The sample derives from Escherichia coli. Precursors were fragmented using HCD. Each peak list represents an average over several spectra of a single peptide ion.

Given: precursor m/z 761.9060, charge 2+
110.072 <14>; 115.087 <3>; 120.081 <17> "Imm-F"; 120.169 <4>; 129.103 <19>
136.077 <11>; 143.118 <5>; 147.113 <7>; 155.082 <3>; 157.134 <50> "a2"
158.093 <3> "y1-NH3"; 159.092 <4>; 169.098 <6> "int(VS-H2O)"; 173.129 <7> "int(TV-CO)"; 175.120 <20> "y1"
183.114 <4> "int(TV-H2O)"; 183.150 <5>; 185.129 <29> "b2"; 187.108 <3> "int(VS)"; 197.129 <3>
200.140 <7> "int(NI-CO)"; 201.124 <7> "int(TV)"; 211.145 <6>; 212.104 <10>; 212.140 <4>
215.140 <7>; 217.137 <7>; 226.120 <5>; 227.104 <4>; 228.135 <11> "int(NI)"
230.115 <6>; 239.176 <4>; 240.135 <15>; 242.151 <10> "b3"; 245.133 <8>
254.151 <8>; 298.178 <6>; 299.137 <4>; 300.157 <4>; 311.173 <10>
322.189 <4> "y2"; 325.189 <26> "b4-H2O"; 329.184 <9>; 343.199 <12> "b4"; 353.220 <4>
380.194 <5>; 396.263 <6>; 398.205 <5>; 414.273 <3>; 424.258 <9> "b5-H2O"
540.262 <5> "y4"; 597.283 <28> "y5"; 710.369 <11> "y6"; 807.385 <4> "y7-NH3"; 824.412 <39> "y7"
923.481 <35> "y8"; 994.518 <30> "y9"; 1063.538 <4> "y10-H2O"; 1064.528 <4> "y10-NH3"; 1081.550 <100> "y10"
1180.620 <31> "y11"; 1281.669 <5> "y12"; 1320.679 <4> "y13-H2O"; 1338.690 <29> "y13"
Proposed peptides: {"AIGTVSAVNIGSMFR": "high, 99%"}
Modified residues: none
Molecular formula: C66H111N19O20S
Monoisotopic mass: 1521.7973 Da
Intensity explained: 72%
Cleavages seen: 12 of 14